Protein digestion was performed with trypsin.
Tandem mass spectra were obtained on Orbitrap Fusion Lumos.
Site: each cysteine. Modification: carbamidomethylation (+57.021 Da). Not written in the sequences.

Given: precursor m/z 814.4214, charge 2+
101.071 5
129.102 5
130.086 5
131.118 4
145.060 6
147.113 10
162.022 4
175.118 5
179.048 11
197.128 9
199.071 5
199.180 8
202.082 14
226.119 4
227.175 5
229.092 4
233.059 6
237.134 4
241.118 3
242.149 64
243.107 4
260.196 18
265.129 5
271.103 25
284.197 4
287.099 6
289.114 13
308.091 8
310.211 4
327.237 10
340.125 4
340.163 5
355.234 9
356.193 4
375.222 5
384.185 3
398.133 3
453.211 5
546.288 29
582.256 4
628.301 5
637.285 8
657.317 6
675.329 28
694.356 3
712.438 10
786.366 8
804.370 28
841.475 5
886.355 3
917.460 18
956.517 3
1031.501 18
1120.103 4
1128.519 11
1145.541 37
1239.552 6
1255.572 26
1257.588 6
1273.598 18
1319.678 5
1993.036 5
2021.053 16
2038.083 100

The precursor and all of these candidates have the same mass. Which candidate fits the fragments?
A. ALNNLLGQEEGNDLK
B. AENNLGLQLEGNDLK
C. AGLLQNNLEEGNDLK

Best fit: C
Compare the matched b and y ions: 6 for A, 5 for B and 12 for C.

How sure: 99%
Peak annotations:
147.113,y1 +K
260.196,y2 +L
375.222,y3 +D
546.288,y5 +GN
675.329,y6 +E
804.370,y7 +E
917.460,y8 +L
1031.501,y9 +N
1145.541,y10 +N
1273.598,y11 +Q
242.149,b3 +AGL
355.234,b4 +L
129.102,y1-18
130.086,y1-17
657.317,y6-18
786.366,y7-18
1128.519,y10-17
628.301,y11-18(2+)
694.356,b7-17
101.071,a2
327.237,a4
199.180,internal-LL-28
227.175,internal-LL
229.092,internal-NN
243.107,internal-QN
284.197,internal-GLL
287.099,internal-GND
356.193,internal-LQN